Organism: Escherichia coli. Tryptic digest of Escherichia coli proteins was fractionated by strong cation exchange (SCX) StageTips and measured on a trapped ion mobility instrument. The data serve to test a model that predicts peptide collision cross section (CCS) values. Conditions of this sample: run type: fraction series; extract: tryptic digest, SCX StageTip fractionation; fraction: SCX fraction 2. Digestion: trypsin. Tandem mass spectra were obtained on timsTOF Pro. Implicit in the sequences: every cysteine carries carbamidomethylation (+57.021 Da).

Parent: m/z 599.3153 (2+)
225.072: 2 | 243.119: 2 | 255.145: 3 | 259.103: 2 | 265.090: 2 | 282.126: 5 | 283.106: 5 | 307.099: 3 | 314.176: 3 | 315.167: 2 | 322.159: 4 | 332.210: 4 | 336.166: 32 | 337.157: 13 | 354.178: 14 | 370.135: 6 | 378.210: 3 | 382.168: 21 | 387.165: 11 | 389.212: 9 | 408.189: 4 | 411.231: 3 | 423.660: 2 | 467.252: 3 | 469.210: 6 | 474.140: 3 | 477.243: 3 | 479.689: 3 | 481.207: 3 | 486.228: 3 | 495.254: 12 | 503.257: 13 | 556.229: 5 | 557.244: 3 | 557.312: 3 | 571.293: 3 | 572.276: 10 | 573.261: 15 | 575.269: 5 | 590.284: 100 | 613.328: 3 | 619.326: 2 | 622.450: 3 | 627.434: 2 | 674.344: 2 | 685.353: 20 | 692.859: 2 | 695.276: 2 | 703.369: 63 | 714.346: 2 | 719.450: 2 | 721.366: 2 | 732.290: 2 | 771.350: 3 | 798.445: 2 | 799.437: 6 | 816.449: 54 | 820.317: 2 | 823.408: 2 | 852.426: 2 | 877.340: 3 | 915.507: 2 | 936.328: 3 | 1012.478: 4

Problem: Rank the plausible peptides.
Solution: [Gln->pyro-Glu]-QNGVLISNGQGK [confident, 99%]

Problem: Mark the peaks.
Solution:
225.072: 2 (?) | 243.119: 2 (?) | 255.145: 3 (?) | 259.103: 2 (internal SNG) | 265.090: 2 (b3-H2O) | 282.126: 5 (?) | 283.106: 5 (b3) | 307.099: 3 (?) | 314.176: 3 (?) | 315.167: 2 (y3-NH3) | 322.159: 4 (?) | 332.210: 4 (?) | 336.166: 32 (?) | 337.157: 13 (?) | 354.178: 14 (a4) | 370.135: 6 (?) | 378.210: 3 (?) | 382.168: 21 (b4) | 387.165: 11 (?) | 389.212: 9 (y4) | 408.189: 4 (?) | 411.231: 3 (?) | 423.660: 2 (?) | 467.252: 3 (?) | 469.210: 6 (?) | 474.140: 3 (?) | 477.243: 3 (b5-H2O) | 479.689: 3 (?) | 481.207: 3 (?) | 486.228: 3 (y5-NH3) | 495.254: 12 (b5) | 503.257: 13 (y5) | 556.229: 5 (?) | 557.244: 3 (?) | 557.312: 3 (?) | 571.293: 3 (?) | 572.276: 10 (y6-H2O) | 573.261: 15 (y6-NH3) | 575.269: 5 (?) | 590.284: 100 (y6) | 613.328: 3 (?) | 619.326: 2 (?) | 622.450: 3 (?) | 627.434: 2 (?) | 674.344: 2 (?) | 685.353: 20 (y7-H2O) | 692.859: 2 (?) | 695.276: 2 (?) | 703.369: 63 (y7) | 714.346: 2 (?) | 719.450: 2 (?) | 721.366: 2 (?) | 732.290: 2 (?) | 771.350: 3 (?) | 798.445: 2 (y8-H2O) | 799.437: 6 (y8-NH3) | 816.449: 54 (y8) | 820.317: 2 (?) | 823.408: 2 (?) | 852.426: 2 (?) | 877.340: 3 (?) | 915.507: 2 (y9) | 936.328: 3 (?) | 1012.478: 4 (?)

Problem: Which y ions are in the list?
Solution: y4, y5, y6, y7, y8 and y9.

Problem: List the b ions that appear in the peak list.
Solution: b3, b4 and b5.